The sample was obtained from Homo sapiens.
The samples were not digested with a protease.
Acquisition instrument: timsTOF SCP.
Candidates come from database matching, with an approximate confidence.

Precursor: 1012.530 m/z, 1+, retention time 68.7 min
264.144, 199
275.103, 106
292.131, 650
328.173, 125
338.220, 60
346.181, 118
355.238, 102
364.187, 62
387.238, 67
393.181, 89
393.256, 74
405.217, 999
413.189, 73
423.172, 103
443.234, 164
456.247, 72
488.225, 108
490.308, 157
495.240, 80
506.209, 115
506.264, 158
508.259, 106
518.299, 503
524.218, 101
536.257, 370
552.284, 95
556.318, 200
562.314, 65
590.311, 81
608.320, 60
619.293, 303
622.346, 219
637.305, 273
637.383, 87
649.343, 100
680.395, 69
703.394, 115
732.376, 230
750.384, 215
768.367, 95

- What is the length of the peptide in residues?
  8 residues.

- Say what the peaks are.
  364.187 is y3+, 495.240 is y4+, 608.320 is y5+, 292.131 is b2+, 405.217 is b3+, 518.299 is b4+, 649.343 is b5+, 750.384 is b6+, 346.181 is y3-H2O+, 590.311 is y5-H2O+, 703.394 is y6-H2O+, 732.376 is b6-H2O+, 490.308 is a4+, 355.238 is int(QII)

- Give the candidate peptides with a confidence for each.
  #1 YQIIMTMI | confident

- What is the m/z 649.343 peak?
  The peak at m/z 649.343 comes from b5+, that is, the first 5 residues (YQIIM), charge 1+.

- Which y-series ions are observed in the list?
  y3, y4 and y5.

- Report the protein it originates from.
  Acyl-CoA 6-desaturase (FADS2, O95864), residues 281 to 288.

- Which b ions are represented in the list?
  b2, b3, b4, b5 and b6.